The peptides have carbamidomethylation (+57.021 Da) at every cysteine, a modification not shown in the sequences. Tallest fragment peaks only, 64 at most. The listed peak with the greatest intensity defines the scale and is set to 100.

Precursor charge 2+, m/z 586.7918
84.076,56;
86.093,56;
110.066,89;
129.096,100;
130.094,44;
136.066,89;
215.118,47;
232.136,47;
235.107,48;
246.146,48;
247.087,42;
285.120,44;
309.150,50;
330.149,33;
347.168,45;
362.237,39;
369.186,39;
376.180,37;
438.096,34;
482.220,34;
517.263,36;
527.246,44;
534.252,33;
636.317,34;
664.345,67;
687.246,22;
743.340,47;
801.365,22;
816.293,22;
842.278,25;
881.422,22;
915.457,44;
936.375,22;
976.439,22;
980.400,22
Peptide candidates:
- GTVNHFGLDGR 0.99
Mods: none; Calculated mass: 1171.5734 Da; Intensity explained: 19%; Bonds covered: 5 of 10; Protein: 8-amino-7-oxononanoate synthase 1 (kbl, O31777); Organism: Bacillus subtilis; Measured neutral mass: 1171.569 Da
Peak labels:
215.118 → y2-17
232.136 → y2
347.168 → y3
517.263 → y5
664.345 → y6
915.457 → y8

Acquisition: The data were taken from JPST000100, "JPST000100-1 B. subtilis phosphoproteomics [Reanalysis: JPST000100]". The analysed material came from Bacillus subtilis. Conditions of this sample: extract: phosphopeptide enrichment. Peptides were produced with trypsin as the protease. Data acquired on TripleTOF 5600.